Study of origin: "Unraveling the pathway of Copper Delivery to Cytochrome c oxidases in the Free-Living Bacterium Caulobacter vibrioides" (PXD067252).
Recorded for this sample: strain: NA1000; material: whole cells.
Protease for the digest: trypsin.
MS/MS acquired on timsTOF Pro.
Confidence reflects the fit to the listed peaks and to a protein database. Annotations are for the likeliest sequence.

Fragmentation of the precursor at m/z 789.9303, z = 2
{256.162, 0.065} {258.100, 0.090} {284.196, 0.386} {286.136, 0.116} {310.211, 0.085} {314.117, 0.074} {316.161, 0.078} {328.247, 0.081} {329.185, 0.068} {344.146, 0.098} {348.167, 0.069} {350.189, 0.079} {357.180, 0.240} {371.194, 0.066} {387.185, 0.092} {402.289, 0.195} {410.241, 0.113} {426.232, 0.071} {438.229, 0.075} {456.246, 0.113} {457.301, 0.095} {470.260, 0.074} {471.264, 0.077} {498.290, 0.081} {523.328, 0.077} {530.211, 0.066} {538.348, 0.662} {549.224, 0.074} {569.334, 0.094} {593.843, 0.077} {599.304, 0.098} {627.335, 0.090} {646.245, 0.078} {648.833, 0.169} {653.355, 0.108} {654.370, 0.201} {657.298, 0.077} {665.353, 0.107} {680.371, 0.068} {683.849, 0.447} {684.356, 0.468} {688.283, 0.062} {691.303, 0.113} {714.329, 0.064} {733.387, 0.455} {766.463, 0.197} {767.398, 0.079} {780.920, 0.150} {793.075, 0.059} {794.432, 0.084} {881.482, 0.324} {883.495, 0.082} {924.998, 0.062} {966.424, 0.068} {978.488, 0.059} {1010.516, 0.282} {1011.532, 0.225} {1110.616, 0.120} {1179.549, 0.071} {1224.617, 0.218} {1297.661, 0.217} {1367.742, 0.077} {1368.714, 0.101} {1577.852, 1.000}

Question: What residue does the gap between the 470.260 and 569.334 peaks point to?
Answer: Measured gap 99.074 versus residue mass 99.068: a match to valine (V).

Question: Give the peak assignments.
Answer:
538.348 → y4
766.463 → y6 +LD
881.482 → y7 +D
1010.516 → y8 +E
1224.617 → y10 +DV
683.849 → y12++ +AA
733.387 → y13++ +V
284.196 → b3 +IVA
470.260 → b5 +AD
569.334 → b6 +V
680.371 → b7-H2O
780.920 → precursor-H2O++
344.146 → internal DVE
684.356 → y12++ isotope

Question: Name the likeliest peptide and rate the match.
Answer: IVAADVEDLDHLLR (prob. 99%)